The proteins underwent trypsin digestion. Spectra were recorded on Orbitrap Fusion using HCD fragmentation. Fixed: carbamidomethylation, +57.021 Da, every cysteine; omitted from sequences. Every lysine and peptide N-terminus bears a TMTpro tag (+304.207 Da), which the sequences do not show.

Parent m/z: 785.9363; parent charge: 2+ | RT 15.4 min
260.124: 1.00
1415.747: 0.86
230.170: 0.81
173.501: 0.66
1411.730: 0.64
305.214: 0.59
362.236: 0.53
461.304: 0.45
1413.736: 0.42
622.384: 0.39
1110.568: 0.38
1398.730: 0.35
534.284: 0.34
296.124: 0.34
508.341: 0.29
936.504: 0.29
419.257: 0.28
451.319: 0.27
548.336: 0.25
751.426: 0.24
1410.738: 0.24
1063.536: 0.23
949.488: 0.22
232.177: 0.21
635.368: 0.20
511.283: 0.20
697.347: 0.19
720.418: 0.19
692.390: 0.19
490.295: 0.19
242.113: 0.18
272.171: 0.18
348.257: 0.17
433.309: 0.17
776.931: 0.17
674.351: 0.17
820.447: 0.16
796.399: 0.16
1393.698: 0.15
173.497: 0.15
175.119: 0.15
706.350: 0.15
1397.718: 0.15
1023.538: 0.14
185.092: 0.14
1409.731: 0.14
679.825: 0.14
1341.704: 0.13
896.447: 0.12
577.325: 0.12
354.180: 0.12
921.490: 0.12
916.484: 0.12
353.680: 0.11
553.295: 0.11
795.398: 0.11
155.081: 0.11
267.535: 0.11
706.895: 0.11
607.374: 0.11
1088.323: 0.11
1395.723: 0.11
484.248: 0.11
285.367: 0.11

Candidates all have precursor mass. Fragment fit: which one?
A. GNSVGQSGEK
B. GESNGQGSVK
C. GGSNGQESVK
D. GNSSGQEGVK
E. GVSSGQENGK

The answer is E, GVSSGQENGK. Tally of matched b and y ions: 2 for A, 2 for B, 3 for C, 2 for D and 15 for E.

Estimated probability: 99%
Peak annotations: {"cleaved tag": 305.214, "b1": 362.236, "b2": 461.304, "y3": 622.384, "y8": 1110.568, "y2": 508.341, "y6": 936.504, "y1": 451.319, "b3": 548.336, "y4": 751.426, "b8": 1063.536, "b7": 949.488, "b4": 635.368, "b5": 692.390, "a2": 433.309, "precursor-H2O(2+)": 776.931, "b6": 820.447, "y7": 1023.538, "a7": 921.490, "a4": 607.374}